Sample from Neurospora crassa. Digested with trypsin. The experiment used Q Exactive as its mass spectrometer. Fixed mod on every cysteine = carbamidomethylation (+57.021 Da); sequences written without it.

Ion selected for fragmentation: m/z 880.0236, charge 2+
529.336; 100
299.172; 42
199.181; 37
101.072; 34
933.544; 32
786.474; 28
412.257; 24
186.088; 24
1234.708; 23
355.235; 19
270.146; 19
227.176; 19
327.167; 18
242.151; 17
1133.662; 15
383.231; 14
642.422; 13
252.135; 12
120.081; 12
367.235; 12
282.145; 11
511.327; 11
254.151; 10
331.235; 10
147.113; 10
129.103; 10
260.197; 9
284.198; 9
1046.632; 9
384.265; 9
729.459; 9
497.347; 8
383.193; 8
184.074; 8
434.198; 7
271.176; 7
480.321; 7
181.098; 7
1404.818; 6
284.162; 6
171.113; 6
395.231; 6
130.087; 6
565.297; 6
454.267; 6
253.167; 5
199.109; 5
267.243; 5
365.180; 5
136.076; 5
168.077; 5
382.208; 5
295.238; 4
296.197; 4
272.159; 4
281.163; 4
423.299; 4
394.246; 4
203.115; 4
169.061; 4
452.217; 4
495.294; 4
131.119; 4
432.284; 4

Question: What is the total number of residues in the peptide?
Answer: Length: 17 residues.

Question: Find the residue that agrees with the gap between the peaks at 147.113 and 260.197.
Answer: The gap is 113.084, which matches leucine or isoleucine (L/I), residue mass 113.084.

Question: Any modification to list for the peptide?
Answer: Negative.

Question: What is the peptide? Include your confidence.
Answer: LLQGITSLFGSLPTALK
How sure: 0.99

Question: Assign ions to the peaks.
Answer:
mz,ion
147.113,y1
260.197,y2
331.235,y3
432.284,y4
529.336,y5
642.422,y6
729.459,y7
786.474,y8
933.544,y9
1046.632,y10
1133.662,y11
1234.708,y12
1404.818,y14
227.176,b2
355.235,b3
412.257,b4
129.103,y1-H2O
130.087,y1-NH3
511.327,y5-H2O
394.246,b4-H2O
395.231,b4-NH3
199.181,a2
384.265,a4
171.113,int GI
181.098,int PT-H2O
186.088,int QG
199.109,int PT
242.151,int LQ
252.135,int PTA-H2O
254.151,int GIT-H2O
270.146,int PTA
272.159,int GIT
299.172,int LQG
383.231,int LPTA
101.072,Q immonium
120.081,F immonium

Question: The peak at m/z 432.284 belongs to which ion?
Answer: m/z 432.284 corresponds to y4, i.e. the last 4 residues (TALK), charge 1+.